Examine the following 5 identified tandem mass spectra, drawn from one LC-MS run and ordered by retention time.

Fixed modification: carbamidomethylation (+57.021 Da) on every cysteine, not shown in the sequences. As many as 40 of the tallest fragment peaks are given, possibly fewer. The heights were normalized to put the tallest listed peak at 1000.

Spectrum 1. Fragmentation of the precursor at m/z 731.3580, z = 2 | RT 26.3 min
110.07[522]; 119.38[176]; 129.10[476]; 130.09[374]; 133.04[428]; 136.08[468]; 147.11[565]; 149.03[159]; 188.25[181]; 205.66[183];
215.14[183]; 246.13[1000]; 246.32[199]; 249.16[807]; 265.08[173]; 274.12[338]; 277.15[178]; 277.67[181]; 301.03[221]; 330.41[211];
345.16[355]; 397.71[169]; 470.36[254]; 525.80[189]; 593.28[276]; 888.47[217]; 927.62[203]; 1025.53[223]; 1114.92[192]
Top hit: YICHNGEINTLK
Estimated probability: 90%
Precursor error: -4.6 ppm | Cleavages seen: 4 of 11 | Species: Nitrospira moscoviensis | Order not shown by the fragments: Y1-I2, N5-L11
Fragment matches:
147.11 → y1
888.47 → y8
1025.53 → y9
593.28 → y10^2
277.15 → b2
129.10 → y1-H2O
130.09 → y1-NH3
249.16 → a2
110.07 → imm. H
133.04 → imm. C(cam)
136.08 → imm. Y

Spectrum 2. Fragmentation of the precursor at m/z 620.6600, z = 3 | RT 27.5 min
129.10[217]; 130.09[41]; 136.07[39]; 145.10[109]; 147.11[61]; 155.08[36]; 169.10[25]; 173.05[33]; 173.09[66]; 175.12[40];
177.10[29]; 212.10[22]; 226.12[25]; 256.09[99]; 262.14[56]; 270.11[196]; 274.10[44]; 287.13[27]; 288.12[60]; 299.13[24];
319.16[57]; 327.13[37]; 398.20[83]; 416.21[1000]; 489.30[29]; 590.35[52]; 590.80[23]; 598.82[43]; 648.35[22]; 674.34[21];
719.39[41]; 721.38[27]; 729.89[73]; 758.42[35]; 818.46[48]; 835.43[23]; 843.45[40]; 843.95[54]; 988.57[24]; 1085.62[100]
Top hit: GDTASGGTKPAVVETGATIK
Estimated probability: 99%
Precursor error: -2.9 ppm | Cleavages seen: 10 of 19 | Species: Nitrospira moscoviensis | Order not shown by the fragments: G1-D2, S5-K9, A11-V12, G16-I19
Fragment matches:
147.11 → y1
489.30 → y5
590.35 → y6
719.39 → y7
818.46 → y8
988.57 → y10
1085.62 → y11
758.42 → y16^2
173.05 → b2
274.10 → b3
129.10 → y1-H2O
130.09 → y1-NH3
256.09 → b3-H2O
327.13 → b4-H2O
270.11 → internal DTA-H2O
288.12 → internal DTA

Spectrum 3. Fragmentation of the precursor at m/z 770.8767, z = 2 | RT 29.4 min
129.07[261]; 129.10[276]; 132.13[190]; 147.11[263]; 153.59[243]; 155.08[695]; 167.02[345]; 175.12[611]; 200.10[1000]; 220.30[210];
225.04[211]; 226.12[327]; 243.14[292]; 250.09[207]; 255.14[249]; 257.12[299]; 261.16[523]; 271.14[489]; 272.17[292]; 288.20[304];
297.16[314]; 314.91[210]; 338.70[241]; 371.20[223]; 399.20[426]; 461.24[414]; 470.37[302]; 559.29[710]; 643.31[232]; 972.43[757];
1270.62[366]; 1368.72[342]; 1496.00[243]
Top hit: AGAAGAAVSTHWAEGGK
Estimated probability: 90%
Precursor error: -2.7 ppm | Cleavages seen: 7 of 16 | Species: Nitrospira moscoviensis | Order not shown by the fragments: A1-G2, G5-A6, A7-W12, A13-E14
Fragment matches:
147.11 → y1
261.16 → y3
461.24 → y5
1270.62 → y13
129.07 → b2
200.10 → b3
271.14 → b4
399.20 → b6
129.10 → y1-H2O
243.14 → y3-H2O
371.20 → a6
257.12 → internal GAAG

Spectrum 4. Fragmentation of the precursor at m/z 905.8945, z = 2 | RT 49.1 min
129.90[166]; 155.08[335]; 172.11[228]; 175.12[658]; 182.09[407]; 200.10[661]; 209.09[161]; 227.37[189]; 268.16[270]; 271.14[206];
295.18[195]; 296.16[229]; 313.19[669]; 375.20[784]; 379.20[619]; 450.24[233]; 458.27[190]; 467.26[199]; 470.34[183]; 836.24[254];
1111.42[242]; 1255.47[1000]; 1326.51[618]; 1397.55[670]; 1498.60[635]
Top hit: QAITAAGSGCMAAMDAER
Estimated probability: 90%
Precursor error: -3.5 ppm | Cleavages seen: 8 of 17 | Species: Nitrospira moscoviensis | Order not shown by the fragments: Q1-A2, G7-S8, G9-D15, A16-E17
Fragment matches:
175.12 → y1
375.20 → y3
1111.42 → y10
1255.47 → y12
1326.51 → y13
1397.55 → y14
1498.60 → y15
200.10 → b2
313.19 → b3
182.09 → b2-H2O
295.18 → b3-H2O
296.16 → b3-NH3
467.26 → b5-H2O
172.11 → a2

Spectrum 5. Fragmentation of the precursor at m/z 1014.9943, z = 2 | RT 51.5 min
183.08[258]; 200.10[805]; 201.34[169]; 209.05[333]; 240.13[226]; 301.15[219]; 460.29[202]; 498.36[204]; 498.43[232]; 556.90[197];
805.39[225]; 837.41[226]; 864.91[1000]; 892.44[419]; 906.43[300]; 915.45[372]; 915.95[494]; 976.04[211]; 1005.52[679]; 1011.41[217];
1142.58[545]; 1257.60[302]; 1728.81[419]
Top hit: AQTPSSSLDHLSESELTAR
Estimated probability: 90%
Precursor error: -1.0 ppm | Cleavages seen: 8 of 18 | Species: Nitrospira moscoviensis | Order not shown by the fragments: A1-Q2, P4-L8, E13-E15, L16-R19
Fragment matches:
460.29 → y4
805.39 → y7
892.44 → y8
1005.52 → y9
1142.58 → y10
1257.60 → y11
1728.81 → y16
864.91 → y16^2
915.45 → y17^2
200.10 → b2
301.15 → b3
906.43 → y17-H2O^2
183.08 → b2-NH3
915.95 → y17^2 M+1

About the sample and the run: The sample was taken from Nitrospira moscoviensis. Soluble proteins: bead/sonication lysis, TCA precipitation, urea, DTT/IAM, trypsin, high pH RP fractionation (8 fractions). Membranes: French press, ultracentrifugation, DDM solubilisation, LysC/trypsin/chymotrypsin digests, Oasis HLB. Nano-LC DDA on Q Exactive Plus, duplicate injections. The proteins were cleaved with trypsin.